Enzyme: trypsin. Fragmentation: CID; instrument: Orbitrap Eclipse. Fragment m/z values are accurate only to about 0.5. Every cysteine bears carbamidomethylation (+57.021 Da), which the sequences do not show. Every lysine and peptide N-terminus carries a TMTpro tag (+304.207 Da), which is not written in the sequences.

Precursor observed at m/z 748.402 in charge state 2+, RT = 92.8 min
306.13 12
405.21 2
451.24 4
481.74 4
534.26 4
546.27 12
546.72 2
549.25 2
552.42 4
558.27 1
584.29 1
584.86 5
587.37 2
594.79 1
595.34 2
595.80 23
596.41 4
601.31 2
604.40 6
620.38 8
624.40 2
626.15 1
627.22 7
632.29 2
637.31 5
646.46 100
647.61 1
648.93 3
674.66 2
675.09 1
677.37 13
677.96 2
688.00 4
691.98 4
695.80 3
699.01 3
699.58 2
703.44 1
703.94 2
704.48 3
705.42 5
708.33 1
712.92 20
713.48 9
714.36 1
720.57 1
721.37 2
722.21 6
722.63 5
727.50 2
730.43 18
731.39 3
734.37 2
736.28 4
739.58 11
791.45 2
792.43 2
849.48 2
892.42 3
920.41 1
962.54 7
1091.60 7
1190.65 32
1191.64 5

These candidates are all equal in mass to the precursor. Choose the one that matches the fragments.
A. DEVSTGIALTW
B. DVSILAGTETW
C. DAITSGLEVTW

C; DAITSGLEVTW. The matched b and y ions number 3 for A, 2 for B and 14 for C.

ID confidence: very strong, 99%
Peak assignments: [(306.13, "y2 +TW"), (405.21, "y3 +V"), (534.26, "y4 +E"), (704.48, "y6 +GL"), (791.45, "y7 +S"), (892.42, "y8 +T"), (604.40, "b3 +DAI"), (705.42, "b4 +T"), (792.43, "b5 +S"), (849.48, "b6 +G"), (962.54, "b7 +L"), (1091.60, "b8 +E"), (1190.65, "b9 +V"), (677.37, "a4"), (739.58, "p-H2O++"), (1191.64, "b9 M+1")]